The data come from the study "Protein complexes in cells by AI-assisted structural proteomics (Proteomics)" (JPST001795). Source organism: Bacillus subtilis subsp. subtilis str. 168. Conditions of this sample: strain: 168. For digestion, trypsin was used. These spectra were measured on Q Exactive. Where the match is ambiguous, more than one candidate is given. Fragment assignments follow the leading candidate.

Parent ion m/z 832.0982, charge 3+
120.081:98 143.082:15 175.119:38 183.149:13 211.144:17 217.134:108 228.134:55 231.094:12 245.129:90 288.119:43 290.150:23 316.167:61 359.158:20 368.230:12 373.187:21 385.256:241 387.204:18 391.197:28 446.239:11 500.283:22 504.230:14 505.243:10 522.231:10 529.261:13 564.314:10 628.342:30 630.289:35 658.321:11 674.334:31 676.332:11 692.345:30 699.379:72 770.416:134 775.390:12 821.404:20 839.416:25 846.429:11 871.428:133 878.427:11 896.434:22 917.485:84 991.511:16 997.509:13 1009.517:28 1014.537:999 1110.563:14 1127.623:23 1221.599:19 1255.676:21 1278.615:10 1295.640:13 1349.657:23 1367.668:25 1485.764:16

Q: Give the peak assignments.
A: y1 175.119; y3 385.256; y4 500.283; y5 628.342; y6 699.379; y7 770.416; y8 917.485; y9 1014.537; y10 1127.623; y10^2 564.314; y12 1255.676; y14 1485.764; b2 143.082; b3 290.150; b4 391.197; b7 692.345; b8 839.416; b9 896.434; b10 1009.517; b11 1110.563; b14 1367.668; y3-NH3 368.230; y9-NH3 997.509; b4-H2O 373.187; b5-H2O 504.230; b7-H2O 674.334; b8-H2O 821.404; b9-H2O 878.427; b10-H2O 991.511; b12-H2O 1221.599; b13-H2O 1278.615; b14-H2O 1349.657; int(IP-CO) 183.149; int(IP) 211.144; int(PF-CO) 217.134; int(PF) 245.129; int(TEG) 288.119; int(PFA) 316.167; int(TEGA) 359.158; int(PFAA) 387.204; int(PFAAQD) 630.289; immonium F 120.081

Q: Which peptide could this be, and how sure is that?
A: AAFTMGLFGITEGAIPFAAQDPLR, confident